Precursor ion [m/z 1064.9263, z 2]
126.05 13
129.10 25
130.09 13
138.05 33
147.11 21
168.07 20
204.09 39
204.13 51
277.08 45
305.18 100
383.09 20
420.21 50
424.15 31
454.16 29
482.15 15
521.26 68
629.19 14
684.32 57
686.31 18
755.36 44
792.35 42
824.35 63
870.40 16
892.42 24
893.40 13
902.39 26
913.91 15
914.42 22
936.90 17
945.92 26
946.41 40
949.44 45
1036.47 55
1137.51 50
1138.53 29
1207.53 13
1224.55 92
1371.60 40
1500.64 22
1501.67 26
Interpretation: SC[Trioxidation]SGVM[Oxidation]EFSTSGHAYTDTGK (0.85); something unlisted (0.15)
Modified residues: trioxidation on C2 and oxidation on M6
Calculated mass: 2127.8361 Da
Matched intensity: 79%
Bonds covered: 18 of 19
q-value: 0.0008
Protein match: Non-selective voltage-gated ion channel VDAC3 (Vdac3, Q5EBQ0)
Position in protein: 35-54
Measured neutral mass: 2127.838 Da
Ions assigned:
147.11,y1
204.13,y2
305.18,y3
420.21,y4
521.26,y5
684.32,y6
755.36,y7
892.42,y8
949.44,y9
1036.47,y10
1137.51,y11
1224.55,y12
686.31,y13(2+)
824.35,y15(2+)
902.39,y17(2+)
945.92,y18(2+)
383.09,b4
482.15,b5
629.19,b6
129.10,y1-H2O
130.09,y1-NH3
1207.53,y12-NH3
792.35,y15-CH4SO(2+)
870.40,y17-CH4SO(2+)
893.40,y17-H2O(2+)
913.91,y18-CH4SO(2+)
936.90,y18-H2O(2+)
454.16,a5
277.08,int. M[Oxidation]E
914.42,y18-CH4SO(2+)+i

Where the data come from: The sample was obtained from Mus musculus. Sample details: genotype: wild type; material: forebrain; extract: integral membrane fraction (carbonate-extracted); time: adult. Proteins were digested with trypsin.